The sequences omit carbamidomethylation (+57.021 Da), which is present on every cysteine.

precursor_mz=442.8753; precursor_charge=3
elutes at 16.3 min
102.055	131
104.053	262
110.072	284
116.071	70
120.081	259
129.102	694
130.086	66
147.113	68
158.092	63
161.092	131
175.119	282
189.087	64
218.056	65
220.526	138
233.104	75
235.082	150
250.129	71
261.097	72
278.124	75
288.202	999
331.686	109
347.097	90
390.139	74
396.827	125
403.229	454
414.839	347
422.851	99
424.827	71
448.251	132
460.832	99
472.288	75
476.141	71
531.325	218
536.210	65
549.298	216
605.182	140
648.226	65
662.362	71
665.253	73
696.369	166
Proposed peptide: [+26.0157]-NHEEEMKDLR (strong, 90%)
PTMs: an acetaldehyde adduct on the N-terminus
Theoretical neutral mass: 1325.6034 Da
Bonds covered: 7 of 9
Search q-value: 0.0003
Observed mass: 1325.604 Da
Residues whose order the peaks leave open: N1-H2
Annotation: y1 = 175.119; y2 = 288.202; y3 = 403.229; y4 = 531.325; y5 = 662.362; y5(2+) = 331.686; b2 = 278.124; b4 = 536.210; b5 = 665.253; y1-NH3 = 158.092; b2-NH3 = 261.097; b3-NH3 = 390.139; b5-NH3 = 648.226; a2 = 250.129; immonium E = 102.055; immonium M = 104.053; immonium H = 110.072

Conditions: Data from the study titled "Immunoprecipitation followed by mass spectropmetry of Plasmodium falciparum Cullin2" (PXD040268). Sample source (organism): Plasmodium falciparum 3D7. Saponin-isolated parasites lysed in NP-40 buffer, anti-HA immunoprecipitation with protein A/G beads, SDS elution, in-gel stacking, trypsin digestion; LC-MS/MS on Q Exactive HF with HCD fragmentation. Recorded for this sample: material: asexual blood-stage parasites (saponin-isolated); extract: anti-HA immunoprecipitate. The protease used was trypsin. Measured on Q Exactive HF (HCD).